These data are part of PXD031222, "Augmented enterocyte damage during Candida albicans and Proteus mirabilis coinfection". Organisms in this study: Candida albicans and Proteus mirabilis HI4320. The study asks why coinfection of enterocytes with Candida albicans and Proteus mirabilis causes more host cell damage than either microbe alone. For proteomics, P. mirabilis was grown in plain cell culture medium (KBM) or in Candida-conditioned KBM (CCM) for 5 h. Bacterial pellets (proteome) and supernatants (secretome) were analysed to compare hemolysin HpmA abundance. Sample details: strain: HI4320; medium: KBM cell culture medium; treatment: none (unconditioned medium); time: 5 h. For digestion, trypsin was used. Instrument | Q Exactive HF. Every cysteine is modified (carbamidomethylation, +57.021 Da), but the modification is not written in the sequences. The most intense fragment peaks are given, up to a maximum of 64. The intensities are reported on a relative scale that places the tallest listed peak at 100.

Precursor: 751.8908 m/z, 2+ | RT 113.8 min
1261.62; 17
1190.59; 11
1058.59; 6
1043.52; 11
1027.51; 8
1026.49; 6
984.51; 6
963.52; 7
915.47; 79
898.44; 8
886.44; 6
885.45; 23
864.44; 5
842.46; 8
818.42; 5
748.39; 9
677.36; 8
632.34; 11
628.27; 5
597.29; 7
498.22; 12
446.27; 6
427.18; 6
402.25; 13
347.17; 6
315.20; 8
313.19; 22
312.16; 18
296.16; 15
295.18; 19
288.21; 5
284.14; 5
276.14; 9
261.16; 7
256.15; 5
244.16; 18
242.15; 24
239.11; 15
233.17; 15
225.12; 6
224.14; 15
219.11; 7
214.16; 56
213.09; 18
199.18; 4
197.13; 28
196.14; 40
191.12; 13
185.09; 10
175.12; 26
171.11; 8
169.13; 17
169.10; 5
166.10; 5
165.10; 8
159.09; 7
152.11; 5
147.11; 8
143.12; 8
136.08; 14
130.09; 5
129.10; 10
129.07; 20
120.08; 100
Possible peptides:
1) QIAFQPWTENIR | high
PTMs: none
Molecular formula: C69H103N19O19
Precursor error: -0.5 ppm
Bond coverage: 9 of 11
Order not shown by the fragments: Q1-I2, T8-E9
Peaks accounted for: imm. F at 120.08; imm. W at 159.09; y1 at 175.12; AF-CO internal at 191.12; a2 at 214.16; AF internal at 219.11; b2-H2O at 224.14; b2-NH3 at 225.12; b2 at 242.15; PW-CO internal at 256.15; FQ internal at 276.14; PW internal at 284.14; y2 at 288.21; b3-H2O at 295.18; b3-NH3 at 296.16; b3 at 313.19; AFQ internal at 347.17; y3 at 402.25; PWTEN internal at 628.27; y5 at 632.34; y6 at 818.42; y7-NH3 at 898.44; y7 at 915.47; y8-NH3 at 1026.49; y8 at 1043.52; y9 at 1190.59; y10 at 1261.62